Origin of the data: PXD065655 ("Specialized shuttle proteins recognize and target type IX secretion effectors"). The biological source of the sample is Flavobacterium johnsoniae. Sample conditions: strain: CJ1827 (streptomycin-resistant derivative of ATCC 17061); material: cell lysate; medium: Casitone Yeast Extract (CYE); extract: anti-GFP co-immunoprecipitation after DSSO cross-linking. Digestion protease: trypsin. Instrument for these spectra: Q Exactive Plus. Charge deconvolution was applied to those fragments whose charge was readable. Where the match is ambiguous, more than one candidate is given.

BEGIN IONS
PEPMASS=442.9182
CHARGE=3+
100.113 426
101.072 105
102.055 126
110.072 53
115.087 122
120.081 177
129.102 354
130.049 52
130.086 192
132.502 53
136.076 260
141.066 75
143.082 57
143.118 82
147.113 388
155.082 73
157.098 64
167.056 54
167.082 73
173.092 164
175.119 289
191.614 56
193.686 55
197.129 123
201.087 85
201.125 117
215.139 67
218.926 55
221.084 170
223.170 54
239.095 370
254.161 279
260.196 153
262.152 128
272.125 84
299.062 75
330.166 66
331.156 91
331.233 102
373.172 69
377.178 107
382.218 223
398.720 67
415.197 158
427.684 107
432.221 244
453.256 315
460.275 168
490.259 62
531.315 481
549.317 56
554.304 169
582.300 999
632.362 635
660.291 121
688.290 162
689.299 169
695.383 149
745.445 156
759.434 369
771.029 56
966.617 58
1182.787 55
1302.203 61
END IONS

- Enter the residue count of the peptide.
  The peptide has 12 residues.

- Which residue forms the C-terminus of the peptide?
  Lysine (K)

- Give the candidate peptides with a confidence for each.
  1. RPQAELTAEALK 0.99

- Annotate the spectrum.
  imm Q = 101.072 | imm E = 102.055 | y1-H2O = 129.102 | y1-NH3 = 130.086 | y1 = 147.113 | int TA-H2O = 155.082 | int TA = 173.092 | b3(2+) = 191.614 | int LT-H2O = 197.129 | int AE = 201.087 | int LT = 215.139 | b2 = 254.161 | y2 = 260.196 | int AEA = 272.125 | y3 = 331.233 | int TAEA = 373.172 | b3 = 382.218 | b7(2+) = 398.720 | b4 = 453.256 | y4 = 460.275 | y5 = 531.315 | a5 = 554.304 | b5 = 582.300 | y6 = 632.362 | b6 = 695.383 | y7 = 745.445

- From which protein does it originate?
  Beta-glucosidase (SAMN05444388_104196, A0A1M5MJ83), residues 454 to 465.

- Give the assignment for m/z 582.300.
  Assignment for m/z 582.300: b5, i.e. the first 5 residues (RPQAE), charge 1+.

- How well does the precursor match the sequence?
  The error is +1.8 ppm, given a calculated m/z of 442.9174.

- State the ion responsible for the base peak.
  That's b5 at m/z 582.300, in other words the first 5 residues (RPQAE), charge 1+.